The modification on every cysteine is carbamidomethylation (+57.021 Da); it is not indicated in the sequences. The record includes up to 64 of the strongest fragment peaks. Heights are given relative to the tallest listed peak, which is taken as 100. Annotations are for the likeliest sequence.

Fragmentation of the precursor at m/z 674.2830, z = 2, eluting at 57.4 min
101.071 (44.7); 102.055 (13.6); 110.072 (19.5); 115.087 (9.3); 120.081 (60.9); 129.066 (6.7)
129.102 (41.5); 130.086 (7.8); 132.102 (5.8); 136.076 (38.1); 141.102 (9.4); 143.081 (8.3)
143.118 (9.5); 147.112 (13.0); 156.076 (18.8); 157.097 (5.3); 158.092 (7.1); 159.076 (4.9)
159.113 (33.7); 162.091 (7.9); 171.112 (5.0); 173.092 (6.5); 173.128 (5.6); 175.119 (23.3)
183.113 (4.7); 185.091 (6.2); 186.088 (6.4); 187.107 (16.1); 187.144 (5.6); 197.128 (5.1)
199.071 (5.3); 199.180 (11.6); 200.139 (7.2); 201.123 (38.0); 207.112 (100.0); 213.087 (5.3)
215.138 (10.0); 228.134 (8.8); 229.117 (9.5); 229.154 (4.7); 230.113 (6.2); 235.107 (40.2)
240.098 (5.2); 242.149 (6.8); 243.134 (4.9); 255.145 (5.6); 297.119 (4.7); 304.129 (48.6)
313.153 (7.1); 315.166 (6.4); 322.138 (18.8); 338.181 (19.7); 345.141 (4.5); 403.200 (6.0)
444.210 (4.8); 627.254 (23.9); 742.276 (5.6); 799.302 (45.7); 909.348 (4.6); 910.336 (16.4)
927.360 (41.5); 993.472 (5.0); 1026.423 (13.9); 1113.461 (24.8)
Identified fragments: 175.119 -> y1, 338.181 -> y2, 627.254 -> y4, 742.276 -> y5, 799.302 -> y6, 927.360 -> y7, 1026.423 -> y8, 1113.461 -> y9, 235.107 -> b2, 322.138 -> b3, 158.092 -> y1-17, 909.348 -> y7-18, 910.336 -> y7-17, 304.129 -> b3-18, 403.200 -> b4-18, 207.112 -> a2, 159.113 -> int(SV-28), 186.088 -> int(QG), 187.107 -> int(SV), 200.139 -> int(VQ-28), 228.134 -> int(VQ), 315.166 -> int(SVQ), 101.071 -> imm. Q, 102.055 -> imm. E, 120.081 -> imm. F, 136.076 -> imm. Y
Peptide call: SFSVQGDCEYR
How sure: 99%
Other candidates: -
Modified residues: only the fixed ones
Monoisotopic mass: 1346.5561 Da
Matched intensity: 66%
Bonds covered: 8 of 10
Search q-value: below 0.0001
Protein's organism: Danio rerio
Observed mass: 1346.551 Da
Order not shown by the fragments: S1-F2, C8-E9

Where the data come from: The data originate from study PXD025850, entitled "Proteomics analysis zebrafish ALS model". In terms of species, the sample is from Danio rerio. Conditions of this sample: material: whole larvae; time: 6 days post fertilization. Protease: trypsin. These spectra were measured on Q Exactive.